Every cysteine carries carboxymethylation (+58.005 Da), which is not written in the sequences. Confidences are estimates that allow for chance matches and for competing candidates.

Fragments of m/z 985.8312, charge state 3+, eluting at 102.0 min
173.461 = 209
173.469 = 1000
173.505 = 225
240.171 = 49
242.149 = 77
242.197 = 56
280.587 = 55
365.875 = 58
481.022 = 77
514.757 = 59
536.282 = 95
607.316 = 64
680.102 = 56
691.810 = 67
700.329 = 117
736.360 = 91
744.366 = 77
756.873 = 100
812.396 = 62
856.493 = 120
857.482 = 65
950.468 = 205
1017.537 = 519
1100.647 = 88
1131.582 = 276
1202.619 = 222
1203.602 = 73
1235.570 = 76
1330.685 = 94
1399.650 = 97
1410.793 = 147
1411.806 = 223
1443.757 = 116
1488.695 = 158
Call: DNVNANKGTLEDQIIQANPALEAFGNAK
Est. probability: 90%
Next best: none in contention
PTMs: none
Elemental formula: C126H203N37O45
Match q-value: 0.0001
Neutral mass: 2954.472 Da
Peak annotations: y10 1017.537; y11 1131.582; y12 1202.619; b13 2+ 700.329; y14 1443.757; b14 2+ 756.873; b13 1399.650; y5 536.282; y13 1330.685; y7 736.360; b13-NH3 2+ 691.810; y6 607.316

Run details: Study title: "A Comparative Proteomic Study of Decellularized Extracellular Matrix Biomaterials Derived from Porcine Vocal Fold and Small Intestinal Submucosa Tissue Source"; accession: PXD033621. The sample material stems from Sus scrofa. Sample details: material: vocal fold; treatment: decellularized. Digestion protease: trypsin. Analysis was carried out on Orbitrap Fusion.